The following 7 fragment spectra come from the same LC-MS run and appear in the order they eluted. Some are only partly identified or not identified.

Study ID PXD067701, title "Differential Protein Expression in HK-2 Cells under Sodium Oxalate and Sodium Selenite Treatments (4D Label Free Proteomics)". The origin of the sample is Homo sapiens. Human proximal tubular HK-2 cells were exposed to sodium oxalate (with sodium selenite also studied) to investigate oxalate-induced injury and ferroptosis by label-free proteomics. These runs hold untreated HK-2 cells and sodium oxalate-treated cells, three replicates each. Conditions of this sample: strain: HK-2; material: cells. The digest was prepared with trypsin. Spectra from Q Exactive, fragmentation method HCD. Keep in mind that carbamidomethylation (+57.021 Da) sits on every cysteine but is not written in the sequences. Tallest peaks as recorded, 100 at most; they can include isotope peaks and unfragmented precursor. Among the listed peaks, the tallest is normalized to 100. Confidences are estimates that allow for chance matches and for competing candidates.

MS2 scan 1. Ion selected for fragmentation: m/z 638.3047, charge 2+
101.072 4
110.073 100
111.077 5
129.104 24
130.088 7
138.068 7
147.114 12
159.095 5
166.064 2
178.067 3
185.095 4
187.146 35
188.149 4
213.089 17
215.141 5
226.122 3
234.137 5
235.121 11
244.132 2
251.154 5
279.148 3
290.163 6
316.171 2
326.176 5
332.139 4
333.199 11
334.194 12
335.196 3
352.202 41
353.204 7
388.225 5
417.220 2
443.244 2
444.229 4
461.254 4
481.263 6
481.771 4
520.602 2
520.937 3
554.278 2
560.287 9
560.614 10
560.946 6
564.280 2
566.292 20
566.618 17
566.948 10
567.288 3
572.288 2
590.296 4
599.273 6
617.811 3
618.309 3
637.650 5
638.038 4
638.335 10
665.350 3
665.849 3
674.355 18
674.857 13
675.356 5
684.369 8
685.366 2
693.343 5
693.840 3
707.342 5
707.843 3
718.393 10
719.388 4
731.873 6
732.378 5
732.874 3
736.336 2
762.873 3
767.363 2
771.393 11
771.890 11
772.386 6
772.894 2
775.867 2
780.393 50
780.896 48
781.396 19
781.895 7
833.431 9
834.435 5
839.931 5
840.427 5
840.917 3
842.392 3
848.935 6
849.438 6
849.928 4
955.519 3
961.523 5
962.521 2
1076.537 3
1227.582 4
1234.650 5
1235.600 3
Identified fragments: 101.07 [imm. Q], 129.10 [y1-H2O], 130.09 [y1-NH3], 147.11 [y1], 388.23 [y4], 684.37 [y7], 685.37 [y7 isotope], 955.52 [y10]
Likeliest peptide: CCGTLPQAPSGK
Reliability: 0.35

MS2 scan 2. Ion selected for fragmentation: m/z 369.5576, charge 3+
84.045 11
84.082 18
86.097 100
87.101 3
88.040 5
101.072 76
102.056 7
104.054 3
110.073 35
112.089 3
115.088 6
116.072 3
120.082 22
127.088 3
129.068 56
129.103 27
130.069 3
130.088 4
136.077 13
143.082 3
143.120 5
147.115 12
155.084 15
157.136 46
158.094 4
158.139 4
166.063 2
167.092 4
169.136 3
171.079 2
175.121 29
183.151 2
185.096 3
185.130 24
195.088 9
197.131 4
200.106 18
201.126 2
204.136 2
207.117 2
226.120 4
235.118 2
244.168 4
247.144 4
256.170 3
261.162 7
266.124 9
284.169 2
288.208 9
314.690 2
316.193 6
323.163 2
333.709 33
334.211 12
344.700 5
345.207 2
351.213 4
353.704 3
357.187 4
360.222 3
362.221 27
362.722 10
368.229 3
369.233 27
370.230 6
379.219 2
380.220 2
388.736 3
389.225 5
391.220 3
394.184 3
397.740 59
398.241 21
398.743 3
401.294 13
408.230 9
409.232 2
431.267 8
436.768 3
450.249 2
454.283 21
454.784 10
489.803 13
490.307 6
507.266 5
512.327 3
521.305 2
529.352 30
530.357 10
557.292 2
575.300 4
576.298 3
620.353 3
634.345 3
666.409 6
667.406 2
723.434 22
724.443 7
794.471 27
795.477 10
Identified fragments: 84.05 [imm. Q-NH3], 86.10 [imm. L/I], 87.10 [imm. L/I isotope], 101.07 [a2], 110.07 [imm. H], 112.09 [imm. R-NH3], 115.09 [int AA-CO], 129.07 [b2], 130.07 [b2 isotope], 143.08 [int AA], 157.14 [int AL-CO], 158.09 [y1-NH3], 158.14 [int AL-CO isotope], 175.12 [y1], 185.13 [int AL], 195.09 [int GH], 200.11 [b3], 256.17 [int AAL], 288.21 [y2], 333.71 [y5 2+], 334.21 [y5 2+ isotope], 353.70 [y6-NH3 2+], 362.22 [y6 2+], 362.72 [y6 2+ isotope], 389.23 [y7-NH3 2+], 397.74 [y7 2+], 398.24 [y7 2+ isotope], 398.74 [y7 2+ 2nd isotope], 401.29 [y3], 454.28 [y8 2+], 454.78 [y8 2+ isotope], 489.80 [y9 2+], 490.31 [y9 2+ isotope], 512.33 [y4-NH3], 529.35 [y4], 530.36 [y4 isotope], 666.41 [y5], 667.41 [y5 isotope], 723.43 [y6], 724.44 [y6 isotope], 794.47 [y7], 795.48 [y7 isotope]
Likeliest peptide: GAALAGHQLIR
Reliability: 0.99
Modified residues: none | Explained intensity: 71% | Source protein: DNA-dependent protein kinase catalytic subunit (PRKDC, P78527) | Protein positions: 26-36 | Taxon: Homo sapiens

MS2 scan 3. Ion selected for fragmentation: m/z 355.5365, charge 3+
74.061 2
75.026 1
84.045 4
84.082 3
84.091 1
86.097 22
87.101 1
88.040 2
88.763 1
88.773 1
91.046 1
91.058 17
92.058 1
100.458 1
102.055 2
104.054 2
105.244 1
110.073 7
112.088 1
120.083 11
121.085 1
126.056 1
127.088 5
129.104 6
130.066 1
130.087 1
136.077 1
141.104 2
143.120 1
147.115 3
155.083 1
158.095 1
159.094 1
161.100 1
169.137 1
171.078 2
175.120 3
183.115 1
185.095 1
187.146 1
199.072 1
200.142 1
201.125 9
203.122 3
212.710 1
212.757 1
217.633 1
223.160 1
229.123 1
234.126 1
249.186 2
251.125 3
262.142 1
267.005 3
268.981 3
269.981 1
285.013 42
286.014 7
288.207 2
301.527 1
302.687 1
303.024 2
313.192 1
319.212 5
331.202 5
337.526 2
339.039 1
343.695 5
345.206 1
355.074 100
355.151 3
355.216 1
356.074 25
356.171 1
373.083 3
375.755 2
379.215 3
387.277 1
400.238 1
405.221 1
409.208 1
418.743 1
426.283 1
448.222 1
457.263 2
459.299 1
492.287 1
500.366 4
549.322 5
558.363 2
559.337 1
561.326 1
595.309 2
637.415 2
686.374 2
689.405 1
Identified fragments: 74.06 [y1 2+], 84.08 [imm. K-NH3], 86.10 [imm. L/I], 87.10 [imm. L/I isotope], 88.04 [a1], 104.05 [imm. M], 120.08 [imm. F], 121.09 [imm. F isotope], 129.10 [y1-H2O], 130.09 [y1-NH3], 147.12 [y1], 201.13 [a2], 229.12 [b2], 313.19 [y3-H2O], 331.20 [y3], 345.21 [y6 2+], 418.74 [y7 2+], 459.30 [y4], 558.36 [y5], 689.41 [y6]
Likeliest peptide: DLFMVKPSK
Reliability: 0.80

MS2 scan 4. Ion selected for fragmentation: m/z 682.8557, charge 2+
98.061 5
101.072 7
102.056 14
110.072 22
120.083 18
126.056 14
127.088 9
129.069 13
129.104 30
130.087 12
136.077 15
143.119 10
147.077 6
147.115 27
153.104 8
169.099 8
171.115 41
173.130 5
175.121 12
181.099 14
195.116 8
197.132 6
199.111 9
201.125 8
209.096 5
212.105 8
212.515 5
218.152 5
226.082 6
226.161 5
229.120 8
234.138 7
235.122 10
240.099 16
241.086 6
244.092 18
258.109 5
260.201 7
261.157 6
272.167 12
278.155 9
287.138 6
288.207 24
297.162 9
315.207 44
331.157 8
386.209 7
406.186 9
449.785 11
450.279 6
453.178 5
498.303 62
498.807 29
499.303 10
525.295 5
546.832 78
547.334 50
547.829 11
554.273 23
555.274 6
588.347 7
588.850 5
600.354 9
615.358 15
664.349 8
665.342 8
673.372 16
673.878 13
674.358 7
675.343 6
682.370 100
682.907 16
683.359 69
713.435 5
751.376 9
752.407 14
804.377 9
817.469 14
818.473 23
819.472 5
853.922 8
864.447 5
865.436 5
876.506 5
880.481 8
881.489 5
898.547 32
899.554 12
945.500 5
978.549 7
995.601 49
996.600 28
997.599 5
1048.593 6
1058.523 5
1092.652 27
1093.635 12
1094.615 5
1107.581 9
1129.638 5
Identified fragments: 101.07 [imm. Q], 102.06 [a1], 129.10 [y1-H2O], 130.09 [y1-NH3], 136.08 [imm. Y], 147.12 [y1], 201.13 [y2-NH3], 218.15 [y2], 240.10 [b2-H2O], 241.09 [b2-NH3], 258.11 [b2], 315.21 [y3], 600.35 [y5], 713.44 [y6], 876.51 [y7], 1107.58 [y10]
Likeliest peptide: EQSGSYIWVPAK
Reliability: 0.99
Modified residues: none | Explained intensity: 15% | Source protein: Disks large homolog 1 (DLG1, Q12959) | Protein positions: 890-901 | Taxon: Homo sapiens

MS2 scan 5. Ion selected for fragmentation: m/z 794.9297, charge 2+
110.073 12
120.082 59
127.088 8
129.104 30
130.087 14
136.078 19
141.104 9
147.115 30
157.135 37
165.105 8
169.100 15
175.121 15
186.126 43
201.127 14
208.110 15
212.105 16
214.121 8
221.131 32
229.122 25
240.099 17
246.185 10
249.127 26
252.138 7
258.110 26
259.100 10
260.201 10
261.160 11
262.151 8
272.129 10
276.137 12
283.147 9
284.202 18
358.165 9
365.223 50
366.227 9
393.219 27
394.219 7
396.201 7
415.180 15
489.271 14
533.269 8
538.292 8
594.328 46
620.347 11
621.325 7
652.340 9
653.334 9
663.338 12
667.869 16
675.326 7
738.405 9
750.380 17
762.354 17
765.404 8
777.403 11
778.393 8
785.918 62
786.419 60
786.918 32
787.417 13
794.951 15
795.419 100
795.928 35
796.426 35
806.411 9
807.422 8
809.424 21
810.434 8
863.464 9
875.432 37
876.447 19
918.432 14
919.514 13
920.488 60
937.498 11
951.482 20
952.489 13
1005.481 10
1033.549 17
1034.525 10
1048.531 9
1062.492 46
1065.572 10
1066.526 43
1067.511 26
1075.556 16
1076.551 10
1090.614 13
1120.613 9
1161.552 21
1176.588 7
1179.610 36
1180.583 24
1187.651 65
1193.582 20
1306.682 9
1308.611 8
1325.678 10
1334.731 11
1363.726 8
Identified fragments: 129.10 [y1-H2O], 130.09 [y1-NH3], 136.08 [imm. Y], 147.12 [y1], 208.11 [b2-H2O], 246.19 [y2], 393.22 [b4-NH3], 394.22 [b4-NH3 isotope], 489.27 [y4], 620.35 [b6-H2O], 621.33 [b6-NH3], 652.34 [y5], 765.40 [y6], 785.92 [p-H2O 2+], 786.42 [p-H2O 2+ isotope], 786.92 [p-H2O 2+ 2nd isotope], 787.42 [p-H2O 2+ 3rd isotope], 806.41 [b8-H2O], 807.42 [b8-H2O isotope], 876.45 [y7-H2O], 919.51 [b9-H2O], 920.49 [b9-NH3], 937.50 [b9], 951.48 [y8], 952.49 [y8 isotope], 1066.53 [y9], 1179.61 [y10], 1325.68 [b12-H2O], 1363.73 [y12]
Likeliest peptide: QPAIIDGELYNEVK
Reliability: 0.99
Modified residues: none | Explained intensity: 32% | Source protein: Nuclear migration protein nudC (NUDC, Q9Y266) | Protein positions: 214-227 | Taxon: Homo sapiens

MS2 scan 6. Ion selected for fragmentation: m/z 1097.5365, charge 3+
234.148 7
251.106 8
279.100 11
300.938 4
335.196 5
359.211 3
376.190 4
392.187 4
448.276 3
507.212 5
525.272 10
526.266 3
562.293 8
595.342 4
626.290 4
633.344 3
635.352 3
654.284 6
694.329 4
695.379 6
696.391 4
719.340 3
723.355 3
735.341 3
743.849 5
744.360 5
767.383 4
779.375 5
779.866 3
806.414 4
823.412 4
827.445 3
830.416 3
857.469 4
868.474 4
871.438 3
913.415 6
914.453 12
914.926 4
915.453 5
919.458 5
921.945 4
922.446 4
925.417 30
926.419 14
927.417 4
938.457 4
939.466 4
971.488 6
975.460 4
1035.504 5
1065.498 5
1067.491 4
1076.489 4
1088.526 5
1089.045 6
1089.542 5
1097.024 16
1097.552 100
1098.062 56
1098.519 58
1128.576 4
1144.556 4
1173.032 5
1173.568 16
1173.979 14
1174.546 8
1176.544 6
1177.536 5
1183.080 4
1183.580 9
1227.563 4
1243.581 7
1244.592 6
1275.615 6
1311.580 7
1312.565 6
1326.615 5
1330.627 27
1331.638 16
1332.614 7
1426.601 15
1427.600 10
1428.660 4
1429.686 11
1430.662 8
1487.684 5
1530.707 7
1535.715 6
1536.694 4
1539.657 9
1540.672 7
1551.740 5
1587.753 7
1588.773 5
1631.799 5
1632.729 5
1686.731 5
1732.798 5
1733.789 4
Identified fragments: 234.15 [y2], 335.20 [y3], 448.28 [y4], 595.34 [y5], 735.34 [b14-H2O 2+], 744.36 [b14 2+], 779.87 [b15 2+], 827.45 [y7], 914.45 [y8], 915.45 [y8 isotope], 925.42 [b8], 926.42 [b8 isotope], 927.42 [b8 2nd isotope], 1128.58 [y10], 1176.54 [b11], 1183.58 [y23 2+], 1243.58 [y11], 1244.59 [y11 isotope], 1330.63 [y12], 1331.64 [y12 isotope], 1429.69 [y13], 1487.68 [b14], 1530.71 [y14], 1631.80 [y15], 1732.80 [y16], 1733.79 [y16 isotope]
Likeliest peptide: KFGNSEFDPPGPN(+0.98)VATTTVSDDVSMTFITSK
Reliability: 0.85
Modified residues: deamidation on N13 | Explained intensity: 26% | Source protein: Eukaryotic translation initiation factor 3 subunit G (EIF3G, O75821) | Protein positions: 104-134 | Taxon: Homo sapiens

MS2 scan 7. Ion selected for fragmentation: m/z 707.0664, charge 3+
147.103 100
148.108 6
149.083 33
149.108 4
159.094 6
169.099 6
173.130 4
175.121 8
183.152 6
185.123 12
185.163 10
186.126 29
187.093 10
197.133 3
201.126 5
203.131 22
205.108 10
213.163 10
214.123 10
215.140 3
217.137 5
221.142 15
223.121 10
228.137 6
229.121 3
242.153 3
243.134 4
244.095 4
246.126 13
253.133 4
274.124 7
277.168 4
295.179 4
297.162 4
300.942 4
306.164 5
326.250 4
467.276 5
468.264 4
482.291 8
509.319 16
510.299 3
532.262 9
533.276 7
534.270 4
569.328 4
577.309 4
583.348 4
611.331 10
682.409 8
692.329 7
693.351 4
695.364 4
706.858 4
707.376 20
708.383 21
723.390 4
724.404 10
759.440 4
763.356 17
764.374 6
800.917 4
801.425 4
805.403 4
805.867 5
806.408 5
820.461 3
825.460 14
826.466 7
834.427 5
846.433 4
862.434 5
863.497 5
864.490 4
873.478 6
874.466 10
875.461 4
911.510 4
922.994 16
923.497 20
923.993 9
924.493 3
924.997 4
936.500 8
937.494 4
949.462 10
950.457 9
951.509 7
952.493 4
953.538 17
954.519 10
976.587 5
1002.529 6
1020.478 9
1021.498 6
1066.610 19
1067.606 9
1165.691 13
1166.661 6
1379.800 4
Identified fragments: 175.12 [y1], 186.13 [a2], 214.12 [b2], 297.16 [y5-H2O 2+], 306.16 [y5 2+], 468.26 [y8-H2O 2+], 482.29 [y4], 583.35 [y10 2+], 611.33 [y5], 723.39 [b6-H2O], 724.40 [y6], 825.46 [y7], 826.47 [y7 isotope], 936.50 [b8-H2O], 953.54 [y16 2+], 954.52 [b8], 1066.61 [y9], 1067.61 [y9 isotope], 1165.69 [y10], 1166.66 [b10]
Likeliest peptide: NVQDIK(+43.01)NVVLQTLEGHLR
Reliability: 0.80